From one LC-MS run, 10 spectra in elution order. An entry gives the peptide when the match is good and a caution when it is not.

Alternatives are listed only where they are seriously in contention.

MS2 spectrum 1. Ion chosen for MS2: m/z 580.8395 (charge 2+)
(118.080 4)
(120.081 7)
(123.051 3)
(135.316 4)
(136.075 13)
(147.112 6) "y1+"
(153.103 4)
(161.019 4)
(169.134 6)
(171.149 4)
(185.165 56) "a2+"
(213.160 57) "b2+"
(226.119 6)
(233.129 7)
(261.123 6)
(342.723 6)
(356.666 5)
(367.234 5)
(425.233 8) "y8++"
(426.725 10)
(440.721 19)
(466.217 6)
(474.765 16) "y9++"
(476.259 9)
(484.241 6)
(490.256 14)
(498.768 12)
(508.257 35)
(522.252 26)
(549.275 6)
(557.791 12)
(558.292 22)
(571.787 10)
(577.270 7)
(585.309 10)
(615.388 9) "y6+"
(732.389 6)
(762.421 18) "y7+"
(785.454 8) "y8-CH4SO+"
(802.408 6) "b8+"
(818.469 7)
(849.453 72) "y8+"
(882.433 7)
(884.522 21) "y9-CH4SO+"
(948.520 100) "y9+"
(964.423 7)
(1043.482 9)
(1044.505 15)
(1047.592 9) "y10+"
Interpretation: IVVSM[Oxidation]ANALVK
Confidence in the match: 99%
Calculated mass: 1159.6635 Da; Mass error: +0.8 ppm

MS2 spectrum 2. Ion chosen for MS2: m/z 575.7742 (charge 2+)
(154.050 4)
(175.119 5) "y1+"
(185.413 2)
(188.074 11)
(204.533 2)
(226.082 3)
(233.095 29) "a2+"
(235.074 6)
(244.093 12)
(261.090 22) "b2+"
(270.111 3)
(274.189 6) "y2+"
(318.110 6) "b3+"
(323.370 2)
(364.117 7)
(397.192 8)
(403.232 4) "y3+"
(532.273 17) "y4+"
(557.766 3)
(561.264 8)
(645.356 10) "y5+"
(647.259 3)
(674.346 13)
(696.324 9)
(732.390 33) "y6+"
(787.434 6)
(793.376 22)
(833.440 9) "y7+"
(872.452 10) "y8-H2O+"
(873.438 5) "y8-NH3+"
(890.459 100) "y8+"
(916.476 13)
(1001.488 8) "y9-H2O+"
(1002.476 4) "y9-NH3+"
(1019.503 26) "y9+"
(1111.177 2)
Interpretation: MEGTSIEEVR
Confidence in the match: 99%
Calculated mass: 1149.5336 Da; Mass error: +0.2 ppm

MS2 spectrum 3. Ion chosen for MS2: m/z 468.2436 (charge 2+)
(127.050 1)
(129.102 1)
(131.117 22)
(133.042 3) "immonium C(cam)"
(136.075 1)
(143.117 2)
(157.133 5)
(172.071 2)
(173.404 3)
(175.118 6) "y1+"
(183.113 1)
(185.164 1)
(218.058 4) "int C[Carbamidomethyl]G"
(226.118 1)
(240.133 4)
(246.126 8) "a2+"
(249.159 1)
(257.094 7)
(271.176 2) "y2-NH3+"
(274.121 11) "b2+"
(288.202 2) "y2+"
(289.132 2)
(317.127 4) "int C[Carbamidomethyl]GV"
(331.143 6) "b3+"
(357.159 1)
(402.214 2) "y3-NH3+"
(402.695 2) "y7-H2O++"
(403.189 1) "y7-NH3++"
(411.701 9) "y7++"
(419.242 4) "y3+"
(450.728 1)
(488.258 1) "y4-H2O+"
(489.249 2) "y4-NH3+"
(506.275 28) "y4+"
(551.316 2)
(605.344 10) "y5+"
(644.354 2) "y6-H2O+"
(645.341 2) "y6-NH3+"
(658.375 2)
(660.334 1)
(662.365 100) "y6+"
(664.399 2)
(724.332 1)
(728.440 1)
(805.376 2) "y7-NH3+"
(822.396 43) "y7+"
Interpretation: LC[Carbamidomethyl]GVSMLR
Confidence in the match: 99%
Calculated mass: 934.4728 Da; Mass error: -0.2 ppm

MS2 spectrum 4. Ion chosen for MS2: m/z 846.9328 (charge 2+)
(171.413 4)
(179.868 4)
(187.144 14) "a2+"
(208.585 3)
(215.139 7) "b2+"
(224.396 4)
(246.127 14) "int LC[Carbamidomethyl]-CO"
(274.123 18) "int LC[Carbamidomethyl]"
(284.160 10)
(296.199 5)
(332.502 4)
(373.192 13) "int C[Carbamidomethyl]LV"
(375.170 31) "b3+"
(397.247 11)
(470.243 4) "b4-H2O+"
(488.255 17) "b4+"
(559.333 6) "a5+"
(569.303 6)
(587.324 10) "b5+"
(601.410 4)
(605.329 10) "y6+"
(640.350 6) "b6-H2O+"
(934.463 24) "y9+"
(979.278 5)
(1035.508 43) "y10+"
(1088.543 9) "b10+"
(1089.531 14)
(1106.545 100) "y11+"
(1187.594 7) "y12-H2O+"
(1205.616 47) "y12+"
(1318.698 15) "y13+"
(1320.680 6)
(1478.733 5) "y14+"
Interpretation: TLC[Carbamidomethyl]LVATSNQSGNLSK
Confidence in the match: 90%
Calculated mass: 1691.8512 Da; Mass error: -0.1 ppm

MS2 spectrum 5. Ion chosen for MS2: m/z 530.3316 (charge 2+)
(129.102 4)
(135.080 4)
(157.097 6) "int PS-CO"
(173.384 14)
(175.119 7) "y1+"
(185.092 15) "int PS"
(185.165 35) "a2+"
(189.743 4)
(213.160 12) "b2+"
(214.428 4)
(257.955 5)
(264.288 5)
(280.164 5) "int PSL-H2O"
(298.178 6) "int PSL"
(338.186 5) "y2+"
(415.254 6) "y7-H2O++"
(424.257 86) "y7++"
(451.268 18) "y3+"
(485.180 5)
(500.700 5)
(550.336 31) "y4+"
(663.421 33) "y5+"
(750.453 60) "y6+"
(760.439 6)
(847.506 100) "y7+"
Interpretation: LVPSLVIYR
Confidence in the match: 99%
Calculated mass: 1058.6488 Da; Mass error: -0.2 ppm

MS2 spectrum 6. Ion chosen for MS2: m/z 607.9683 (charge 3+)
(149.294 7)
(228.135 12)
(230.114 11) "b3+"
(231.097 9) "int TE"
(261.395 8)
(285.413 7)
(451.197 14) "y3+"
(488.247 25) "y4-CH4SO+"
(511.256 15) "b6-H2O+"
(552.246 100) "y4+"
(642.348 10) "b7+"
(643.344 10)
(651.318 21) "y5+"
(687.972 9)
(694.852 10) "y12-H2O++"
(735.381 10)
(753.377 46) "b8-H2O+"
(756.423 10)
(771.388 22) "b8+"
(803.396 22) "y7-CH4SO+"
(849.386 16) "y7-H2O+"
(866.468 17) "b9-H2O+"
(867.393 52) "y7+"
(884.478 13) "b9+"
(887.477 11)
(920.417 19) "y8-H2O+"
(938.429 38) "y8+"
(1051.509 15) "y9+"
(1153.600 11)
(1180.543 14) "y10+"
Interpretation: GATEGLIEIADTVTEM[Oxidation]R
Confidence in the match: 99%
Calculated mass: 1820.8826 Da; Mass error: +0.3 ppm

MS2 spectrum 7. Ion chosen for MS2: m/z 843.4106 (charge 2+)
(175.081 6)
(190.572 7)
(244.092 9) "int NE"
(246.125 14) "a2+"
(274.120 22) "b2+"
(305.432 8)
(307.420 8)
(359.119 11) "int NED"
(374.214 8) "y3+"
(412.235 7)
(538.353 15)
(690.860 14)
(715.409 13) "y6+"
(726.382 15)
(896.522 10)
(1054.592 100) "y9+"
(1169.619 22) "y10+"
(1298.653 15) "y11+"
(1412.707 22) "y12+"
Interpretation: SWNEDPLEDLIQAR
Confidence in the match: 90%
Calculated mass: 1684.8057 Da; Mass error: +0.6 ppm

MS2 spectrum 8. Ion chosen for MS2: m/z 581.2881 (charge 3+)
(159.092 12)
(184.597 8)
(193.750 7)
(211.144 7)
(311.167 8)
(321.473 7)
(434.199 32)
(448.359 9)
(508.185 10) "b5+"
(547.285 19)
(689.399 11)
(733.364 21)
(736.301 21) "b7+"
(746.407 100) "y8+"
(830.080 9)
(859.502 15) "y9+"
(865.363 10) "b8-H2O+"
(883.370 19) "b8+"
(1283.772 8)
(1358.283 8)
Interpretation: SAAMM[Oxidation]LDFLGDTAIAAK
Confidence in the match: 50%
Other candidates: SAAM[Oxidation]MLDFLGDTAIAAK (40%)

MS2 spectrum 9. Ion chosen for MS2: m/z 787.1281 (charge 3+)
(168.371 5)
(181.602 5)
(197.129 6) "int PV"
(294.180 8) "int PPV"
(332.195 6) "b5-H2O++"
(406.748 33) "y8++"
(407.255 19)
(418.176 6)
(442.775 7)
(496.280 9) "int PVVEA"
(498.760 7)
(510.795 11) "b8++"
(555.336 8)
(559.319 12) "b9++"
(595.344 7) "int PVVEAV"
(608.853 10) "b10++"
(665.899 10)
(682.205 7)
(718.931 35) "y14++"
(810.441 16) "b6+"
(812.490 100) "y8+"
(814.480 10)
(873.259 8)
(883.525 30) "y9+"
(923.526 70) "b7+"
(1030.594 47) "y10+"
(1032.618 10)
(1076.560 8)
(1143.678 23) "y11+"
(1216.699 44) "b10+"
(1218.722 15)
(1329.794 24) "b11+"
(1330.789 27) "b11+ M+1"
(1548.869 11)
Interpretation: KLYYLEIPPVLFAPVVEAVAK
Confidence in the match: 90%
Calculated mass: 2358.3603 Da; Mass error: +0.9 ppm

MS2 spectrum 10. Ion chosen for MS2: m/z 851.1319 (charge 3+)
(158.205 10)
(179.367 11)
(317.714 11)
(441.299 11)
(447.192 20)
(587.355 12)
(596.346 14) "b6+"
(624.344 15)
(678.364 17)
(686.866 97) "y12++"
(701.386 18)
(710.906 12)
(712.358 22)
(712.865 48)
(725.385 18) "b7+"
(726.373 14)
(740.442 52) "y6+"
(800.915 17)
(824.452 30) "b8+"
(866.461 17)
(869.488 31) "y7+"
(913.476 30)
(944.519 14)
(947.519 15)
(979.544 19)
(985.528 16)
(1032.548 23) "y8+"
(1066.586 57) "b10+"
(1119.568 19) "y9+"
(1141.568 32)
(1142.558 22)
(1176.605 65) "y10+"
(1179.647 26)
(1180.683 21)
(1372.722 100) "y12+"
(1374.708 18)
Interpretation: ISPQVAEVLEIPVGSYEPNQLIR
Confidence in the match: 90%
Calculated mass: 2550.3694 Da; Mass error: +1.8 ppm

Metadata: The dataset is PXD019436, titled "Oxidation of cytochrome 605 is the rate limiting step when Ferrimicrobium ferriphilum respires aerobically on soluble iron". Source organism: Ferrimicrobium acidiphilum DSM 19497. Experimental condition: strain: DSM 19497; material: cells. The digestion used trypsin. The fragmentation method was HCD, and the measurements were made on Orbitrap Fusion.